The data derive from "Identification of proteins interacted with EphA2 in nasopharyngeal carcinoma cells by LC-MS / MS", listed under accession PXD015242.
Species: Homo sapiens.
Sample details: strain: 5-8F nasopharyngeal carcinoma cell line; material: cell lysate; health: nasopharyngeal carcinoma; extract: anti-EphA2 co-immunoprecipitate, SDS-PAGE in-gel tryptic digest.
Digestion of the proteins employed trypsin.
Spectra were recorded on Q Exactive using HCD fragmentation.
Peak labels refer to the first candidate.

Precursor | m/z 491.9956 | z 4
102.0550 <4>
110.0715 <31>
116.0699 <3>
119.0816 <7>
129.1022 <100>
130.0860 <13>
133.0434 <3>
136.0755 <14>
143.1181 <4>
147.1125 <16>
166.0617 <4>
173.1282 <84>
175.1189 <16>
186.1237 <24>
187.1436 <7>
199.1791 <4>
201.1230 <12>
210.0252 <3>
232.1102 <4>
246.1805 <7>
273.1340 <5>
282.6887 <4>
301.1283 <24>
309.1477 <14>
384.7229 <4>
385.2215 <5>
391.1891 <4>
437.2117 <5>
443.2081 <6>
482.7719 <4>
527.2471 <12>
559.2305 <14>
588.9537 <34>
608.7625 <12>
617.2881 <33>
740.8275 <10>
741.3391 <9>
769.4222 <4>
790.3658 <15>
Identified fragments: 175.1189 is y1 +R; 391.1891 is y3 +SE; 617.2881 is y5 +PE; 309.1477 is y5++; 740.8275 is y12++; 790.3658 is y13++ +V; 527.2471 is y13+++; 588.9537 is y15+++ +GK; 201.1230 is b2 +SL; 173.1282 is a2; 186.1237 is internal GK; 102.0550 is imm. E; 133.0434 is imm. C(cam)
Candidate peptides:
#1 SLGKVGTRC(+57.02)C(+57.02)TKPESER [probable]
Modifications: carbamidomethylation on C9 and carbamidomethylation on C10
Explained intensity: 46%
Cleavages seen: 6 of 16
Protein's organism: Bos taurus
Neutral mass: 1963.953 Da